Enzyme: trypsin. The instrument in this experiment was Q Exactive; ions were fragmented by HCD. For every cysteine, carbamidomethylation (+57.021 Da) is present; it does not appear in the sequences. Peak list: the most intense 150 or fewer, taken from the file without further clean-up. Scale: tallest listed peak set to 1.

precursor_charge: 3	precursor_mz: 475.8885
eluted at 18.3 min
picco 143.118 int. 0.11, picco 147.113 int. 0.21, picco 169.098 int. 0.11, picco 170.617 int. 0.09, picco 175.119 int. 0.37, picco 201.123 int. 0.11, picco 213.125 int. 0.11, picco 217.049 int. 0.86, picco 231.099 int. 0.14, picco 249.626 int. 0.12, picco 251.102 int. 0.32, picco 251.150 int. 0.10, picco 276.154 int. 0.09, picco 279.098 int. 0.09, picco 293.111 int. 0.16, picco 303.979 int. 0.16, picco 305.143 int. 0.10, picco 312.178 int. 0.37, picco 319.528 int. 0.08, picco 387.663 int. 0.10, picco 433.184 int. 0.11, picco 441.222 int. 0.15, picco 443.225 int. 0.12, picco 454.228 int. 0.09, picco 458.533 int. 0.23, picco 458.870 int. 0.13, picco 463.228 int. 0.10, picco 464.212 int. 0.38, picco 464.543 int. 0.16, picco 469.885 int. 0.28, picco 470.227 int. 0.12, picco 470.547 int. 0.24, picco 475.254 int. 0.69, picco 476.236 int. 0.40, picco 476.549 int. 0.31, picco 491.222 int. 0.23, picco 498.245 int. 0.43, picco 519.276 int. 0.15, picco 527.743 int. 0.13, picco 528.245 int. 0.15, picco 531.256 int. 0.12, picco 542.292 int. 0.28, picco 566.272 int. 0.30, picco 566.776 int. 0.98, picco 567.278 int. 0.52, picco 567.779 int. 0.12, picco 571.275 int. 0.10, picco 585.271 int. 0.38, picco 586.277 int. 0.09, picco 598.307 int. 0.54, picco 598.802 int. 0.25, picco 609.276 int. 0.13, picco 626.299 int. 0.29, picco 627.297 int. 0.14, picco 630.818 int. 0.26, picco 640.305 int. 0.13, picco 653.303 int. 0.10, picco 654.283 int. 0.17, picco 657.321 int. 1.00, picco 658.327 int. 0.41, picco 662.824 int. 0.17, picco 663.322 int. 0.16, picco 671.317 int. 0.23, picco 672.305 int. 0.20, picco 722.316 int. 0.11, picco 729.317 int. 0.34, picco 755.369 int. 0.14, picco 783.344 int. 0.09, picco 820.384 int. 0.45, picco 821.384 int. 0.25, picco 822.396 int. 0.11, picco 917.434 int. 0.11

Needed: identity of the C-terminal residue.
Arginine, R.

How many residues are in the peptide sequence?
Number of residues: 11.

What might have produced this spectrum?
EELHYQQGEHR
Assignment confidence: very strong

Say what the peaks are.
175.119 y1
231.099 a2
249.626 y4(2+)
305.143 y5-NH3(2+)
312.178 y2
441.222 y3
469.885 prec-H2O(3+)
491.222 b4-H2O
498.245 y4
527.743 y8(2+)
528.245 y8(2+) M+1
609.276 y5-NH3
626.299 y5
627.297 y5 M+1
640.305 y10-NH3(2+)
654.283 b5-H2O
672.305 b5
783.344 b6-NH3
917.434 y7

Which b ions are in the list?
b5.

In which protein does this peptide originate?
Reticulocalbin-2 (RCN2, Q0VCQ9), residues 26 to 36.